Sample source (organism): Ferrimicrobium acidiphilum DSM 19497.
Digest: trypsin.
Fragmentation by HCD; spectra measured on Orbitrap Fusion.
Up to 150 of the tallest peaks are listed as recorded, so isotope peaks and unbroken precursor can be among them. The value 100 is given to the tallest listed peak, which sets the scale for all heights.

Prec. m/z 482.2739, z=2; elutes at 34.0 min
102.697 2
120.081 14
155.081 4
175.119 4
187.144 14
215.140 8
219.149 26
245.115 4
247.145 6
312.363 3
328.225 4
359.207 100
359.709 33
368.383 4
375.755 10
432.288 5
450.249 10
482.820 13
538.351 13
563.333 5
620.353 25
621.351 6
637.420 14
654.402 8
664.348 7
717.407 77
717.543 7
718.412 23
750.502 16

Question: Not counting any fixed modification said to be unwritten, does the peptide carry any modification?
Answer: No, there is none to report.

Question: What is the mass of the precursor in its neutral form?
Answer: Applying (m/z − 1.00728) × 2 yields 962.533 Da.

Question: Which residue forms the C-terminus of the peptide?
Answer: R, that is, arginine.

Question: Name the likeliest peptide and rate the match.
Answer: FVPGIFQR, 0.99

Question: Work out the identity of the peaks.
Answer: 175.119 is y1, 450.249 is y3, 563.333 is y4, 620.353 is y5, 717.407 is y6, 359.207 is y6++, 247.145 is b2, 219.149 is a2, 155.081 is int. PG, 120.081 is Imm-F, 359.709 is y6++ iso1, 718.412 is y6 iso1

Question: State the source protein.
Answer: Cysteine synthase (cysK, A0A0D8FVF2), residues 222 to 229.

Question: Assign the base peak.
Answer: m/z 359.207 is due to y6++, that is, the last 6 residues (PGIFQR), charge 2+.